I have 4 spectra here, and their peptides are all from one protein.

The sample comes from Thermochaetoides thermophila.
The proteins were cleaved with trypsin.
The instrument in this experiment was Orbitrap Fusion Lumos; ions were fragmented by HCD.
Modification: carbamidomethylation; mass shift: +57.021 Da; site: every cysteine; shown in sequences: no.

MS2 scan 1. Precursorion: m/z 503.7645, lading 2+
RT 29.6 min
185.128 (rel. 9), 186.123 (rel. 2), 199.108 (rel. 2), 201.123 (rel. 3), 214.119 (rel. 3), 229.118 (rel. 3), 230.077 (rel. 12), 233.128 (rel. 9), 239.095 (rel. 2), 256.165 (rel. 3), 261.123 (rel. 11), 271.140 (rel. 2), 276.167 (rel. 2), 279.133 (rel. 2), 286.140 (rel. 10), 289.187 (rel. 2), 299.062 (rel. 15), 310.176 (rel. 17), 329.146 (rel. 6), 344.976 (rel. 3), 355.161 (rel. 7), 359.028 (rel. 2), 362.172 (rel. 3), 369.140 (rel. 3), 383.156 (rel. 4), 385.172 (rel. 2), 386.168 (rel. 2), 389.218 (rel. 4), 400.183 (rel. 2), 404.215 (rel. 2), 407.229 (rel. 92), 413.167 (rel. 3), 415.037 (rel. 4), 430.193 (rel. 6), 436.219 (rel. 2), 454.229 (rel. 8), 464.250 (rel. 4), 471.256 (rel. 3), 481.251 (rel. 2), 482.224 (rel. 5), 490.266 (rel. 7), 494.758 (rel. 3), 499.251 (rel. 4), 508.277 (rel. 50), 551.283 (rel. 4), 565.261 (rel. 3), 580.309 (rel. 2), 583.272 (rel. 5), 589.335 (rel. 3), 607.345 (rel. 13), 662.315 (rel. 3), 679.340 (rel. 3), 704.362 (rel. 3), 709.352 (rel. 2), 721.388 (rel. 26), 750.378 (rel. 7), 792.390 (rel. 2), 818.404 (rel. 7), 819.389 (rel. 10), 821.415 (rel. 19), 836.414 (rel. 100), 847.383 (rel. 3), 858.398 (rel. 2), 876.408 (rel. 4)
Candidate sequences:
- GLDNVTPYK, 0.99
Assignments:
y_2 310.176
y_3 407.229
y_4 508.277
y_5 607.345
y_6 721.388
y_7 836.414
b_3 286.140
b_4 400.183
b_5 499.251
y_3-H2O 389.218
y_4-H2O 490.266
y_5-H2O 589.335
y_6-NH3 704.362
y_7-H2O 818.404
y_7-NH3 819.389
b_4-NH3 383.156
b_5-NH3 482.224
b_6-NH3 583.272
b_7-H2O 679.340
a_5 471.256
precursor-H2O++ 494.758
int. NV-CO 186.123
int. TP 199.108
int. VT 201.123
int. NV 214.119
int. LD 229.118
int. DN 230.077
int. PY-CO 233.128
int. PY 261.123
int. DNV 329.146
int. TPY 362.172
int. DNVT 430.193

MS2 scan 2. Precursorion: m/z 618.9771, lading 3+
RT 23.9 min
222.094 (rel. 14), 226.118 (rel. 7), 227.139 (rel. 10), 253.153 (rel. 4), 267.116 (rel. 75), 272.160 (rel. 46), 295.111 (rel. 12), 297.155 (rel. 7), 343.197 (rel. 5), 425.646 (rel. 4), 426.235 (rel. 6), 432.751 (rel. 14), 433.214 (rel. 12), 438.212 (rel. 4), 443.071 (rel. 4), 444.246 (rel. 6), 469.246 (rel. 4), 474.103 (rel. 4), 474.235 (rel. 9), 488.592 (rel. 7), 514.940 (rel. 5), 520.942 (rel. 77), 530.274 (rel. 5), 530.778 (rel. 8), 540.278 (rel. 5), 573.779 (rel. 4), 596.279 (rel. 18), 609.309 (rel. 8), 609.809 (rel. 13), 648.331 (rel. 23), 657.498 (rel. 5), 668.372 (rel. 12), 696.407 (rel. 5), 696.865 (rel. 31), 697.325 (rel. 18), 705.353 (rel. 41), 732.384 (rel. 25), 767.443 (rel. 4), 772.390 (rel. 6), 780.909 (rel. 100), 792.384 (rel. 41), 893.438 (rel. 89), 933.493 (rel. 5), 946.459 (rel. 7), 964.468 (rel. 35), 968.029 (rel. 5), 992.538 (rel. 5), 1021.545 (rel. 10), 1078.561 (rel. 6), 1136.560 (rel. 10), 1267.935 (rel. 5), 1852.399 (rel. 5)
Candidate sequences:
- MYPAGAKDKPVTYSGNR, 0.99
Assignments:
y_4 433.214
y_5 596.279
y_6 697.325
y_8 893.438
y_9 1021.545
y_10 1136.560
y_13++ 696.865
y_14++ 732.384
y_14+++ 488.592
y_15++ 780.909
y_15+++ 520.942
b_2 295.111
b_10++ 530.274
y_15-NH3++ 772.390
a_2 267.116
int. PAG 226.118
int. PAGA 297.155
int. PAGAKD 540.278

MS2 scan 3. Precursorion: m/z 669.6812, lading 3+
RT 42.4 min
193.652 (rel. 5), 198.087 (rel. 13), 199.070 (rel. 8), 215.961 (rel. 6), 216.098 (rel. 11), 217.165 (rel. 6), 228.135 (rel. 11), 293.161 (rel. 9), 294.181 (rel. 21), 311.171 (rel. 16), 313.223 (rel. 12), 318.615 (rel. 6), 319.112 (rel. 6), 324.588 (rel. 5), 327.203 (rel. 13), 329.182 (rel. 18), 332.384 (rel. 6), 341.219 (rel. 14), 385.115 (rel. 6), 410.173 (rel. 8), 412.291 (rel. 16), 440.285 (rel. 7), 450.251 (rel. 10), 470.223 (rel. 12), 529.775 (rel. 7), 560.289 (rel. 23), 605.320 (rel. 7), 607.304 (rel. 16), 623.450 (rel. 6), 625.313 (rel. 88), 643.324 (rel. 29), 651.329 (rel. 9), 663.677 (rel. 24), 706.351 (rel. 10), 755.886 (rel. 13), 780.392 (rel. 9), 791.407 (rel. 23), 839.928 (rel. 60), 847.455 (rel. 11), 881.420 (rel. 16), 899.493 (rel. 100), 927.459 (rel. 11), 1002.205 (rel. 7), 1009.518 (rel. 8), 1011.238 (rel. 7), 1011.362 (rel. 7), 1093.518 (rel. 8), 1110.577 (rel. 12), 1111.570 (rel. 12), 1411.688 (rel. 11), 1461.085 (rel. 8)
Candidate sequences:
- QSLPAVSDVTKDTLEEFK, 0.99
Assignments:
y_2 294.181
y_7 881.420
y_8 1009.518
y_9 1110.577
y_10++ 605.320
y_12 1411.688
y_12++ 706.351
y_13++ 755.886
y_14++ 791.407
y_15++ 839.928
y_15+++ 560.289
b_2 216.098
b_3 329.182
b_2-H2O 198.087
b_2-NH3 199.070
b_3-H2O 311.171
b_8-H2O 780.392
precursor-H2O+++ 663.677
int. PAVSD 470.223

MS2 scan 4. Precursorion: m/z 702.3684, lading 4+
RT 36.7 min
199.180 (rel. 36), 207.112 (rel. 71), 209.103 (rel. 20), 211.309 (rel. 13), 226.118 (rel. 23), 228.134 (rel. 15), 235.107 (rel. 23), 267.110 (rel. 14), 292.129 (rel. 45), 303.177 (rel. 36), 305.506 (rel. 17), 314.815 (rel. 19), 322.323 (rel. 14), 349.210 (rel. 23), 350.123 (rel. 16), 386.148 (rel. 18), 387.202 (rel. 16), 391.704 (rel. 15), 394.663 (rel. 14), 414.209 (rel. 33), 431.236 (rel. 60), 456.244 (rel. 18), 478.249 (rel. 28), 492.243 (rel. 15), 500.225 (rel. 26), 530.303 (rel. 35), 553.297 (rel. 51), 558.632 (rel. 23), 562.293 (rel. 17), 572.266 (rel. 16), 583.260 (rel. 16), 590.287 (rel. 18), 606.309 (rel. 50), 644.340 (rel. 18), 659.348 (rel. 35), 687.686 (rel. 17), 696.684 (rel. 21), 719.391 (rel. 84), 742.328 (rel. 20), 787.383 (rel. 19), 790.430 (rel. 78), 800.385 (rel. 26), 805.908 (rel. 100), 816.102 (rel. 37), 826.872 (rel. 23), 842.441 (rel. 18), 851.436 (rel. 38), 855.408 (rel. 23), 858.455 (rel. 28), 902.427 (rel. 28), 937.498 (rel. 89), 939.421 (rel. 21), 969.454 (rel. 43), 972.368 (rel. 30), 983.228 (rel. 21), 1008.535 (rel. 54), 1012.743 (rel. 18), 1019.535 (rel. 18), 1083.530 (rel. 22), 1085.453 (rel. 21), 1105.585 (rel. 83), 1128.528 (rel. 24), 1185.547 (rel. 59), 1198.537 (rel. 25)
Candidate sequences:
- AYGAHAGNLNLKTDKFPAFAIQETTK, 0.99
Assignments:
y_3 349.210
y_4 478.249
y_5 606.309
y_6 719.391
y_7 790.430
y_8 937.498
y_9 1008.535
y_10 1105.585
y_10++ 553.297
b_2 235.107
b_3 292.129
b_5 500.225
b_8 742.328
b_9 855.408
b_10 969.454
b_16++ 851.436
y_7-NH3++ 387.202
a_2 207.112
int. AH 209.103
int. NL 228.134
int. TDKF 492.243
Likely interfering peptide: LLEEHADQFDPTKVGPEGGEEVQGAR, 4+, precursor 702.84. Ions: y_3 303.177, y_4 431.236, y_5 530.303, y_6 659.348, y_9 902.427, y_11 1128.528, y_12 1185.547, b_10 1198.537

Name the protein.
Protein disulfide-isomerase (CTHT_0067360, G0SGS2, Chaetomium thermophilum).

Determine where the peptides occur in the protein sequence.
GLDNVTPYK (102-110), QSLPAVSDVTKDTLEEFK (125-142), AYGAHAGNLNLKTDKFPAFAIQETTK (286-311), MYPAGAKDKPVTYSGNR (435-451).

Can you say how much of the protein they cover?
70 of its 519 residues (13%).